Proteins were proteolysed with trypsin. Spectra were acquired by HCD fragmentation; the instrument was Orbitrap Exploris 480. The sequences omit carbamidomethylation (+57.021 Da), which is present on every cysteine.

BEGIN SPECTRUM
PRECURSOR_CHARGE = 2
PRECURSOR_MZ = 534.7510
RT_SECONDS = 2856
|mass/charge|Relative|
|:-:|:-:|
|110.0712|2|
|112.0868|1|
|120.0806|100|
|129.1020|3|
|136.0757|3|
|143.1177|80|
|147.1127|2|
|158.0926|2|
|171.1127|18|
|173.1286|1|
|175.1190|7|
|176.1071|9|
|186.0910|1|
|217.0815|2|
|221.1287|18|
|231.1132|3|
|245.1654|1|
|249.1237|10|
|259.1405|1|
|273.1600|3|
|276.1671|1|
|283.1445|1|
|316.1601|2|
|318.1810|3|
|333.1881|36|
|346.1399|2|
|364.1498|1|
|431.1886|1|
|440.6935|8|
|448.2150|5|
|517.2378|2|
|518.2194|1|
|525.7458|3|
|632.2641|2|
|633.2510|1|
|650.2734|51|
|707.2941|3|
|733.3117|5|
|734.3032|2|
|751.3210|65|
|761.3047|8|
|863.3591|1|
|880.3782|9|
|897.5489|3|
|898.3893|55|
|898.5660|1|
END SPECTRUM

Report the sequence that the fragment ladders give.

For the precursor at m/z 534.7510 in charge state 2+, the neutral mass is 1067.487 Da.

The y series is read from the C-terminus and starts from water plus a proton (19.018):
y1 175.1190: +156.1012 = R
y2 276.1671: +101.0481 = T
y3 333.1881: +57.0210 = G
y4 448.2150: +115.0269 = D
y6 650.2734: +202.0584 = possibly A + M, or D + S
y7 751.3210: +101.0476 = T
y8 898.3893: +147.0683 = F
From the last y ion to the intact peptide (MH+): 170.11 = possibly A + V, or G + L/I

b ions, from the N-terminus, starting at a proton (1.007):
b2 171.1127: +170.1054 = possibly A + V, or G + L/I
b3 318.1810: +147.0683 = F

The steps fix [170.1054]FT[202.0584]DGTR, where a mass stands for residues that they leave open.

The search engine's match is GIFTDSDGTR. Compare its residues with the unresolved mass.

The gap of 170.1054 is GI, calculated 170.106.
The gap of 202.0584 is DS, calculated 202.059.
Its calculated mass is 1067.488 Da, and the precursor gives 1067.487.

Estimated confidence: 99%
Peak identities: 175.1190 = y1, 276.1671 = y2, 333.1881 = y3, 448.2150 = y4, 650.2734 = y6, 751.3210 = y7, 898.3893 = y8, 171.1127 = b2, 318.1810 = b3, 158.0926 = y1-NH3, 259.1405 = y2-NH3, 316.1601 = y3-NH3, 431.1886 = y4-NH3, 517.2378 = y5-H2O, 518.2194 = y5-NH3, 632.2641 = y6-H2O, 633.2510 = y6-NH3, 733.3117 = y7-H2O, 880.3782 = y8-H2O, 440.6935 = y8-H2O 2+, 143.1177 = a2, 525.7458 = precursor-H2O 2+, 217.0815 = int TD, 221.1287 = int FT-CO, 231.1132 = int FT-H2O, 249.1237 = int FT, 346.1399 = int FTD-H2O, 364.1498 = int FTD, 112.0868 = imm(R-NH3), 120.0806 = imm(F)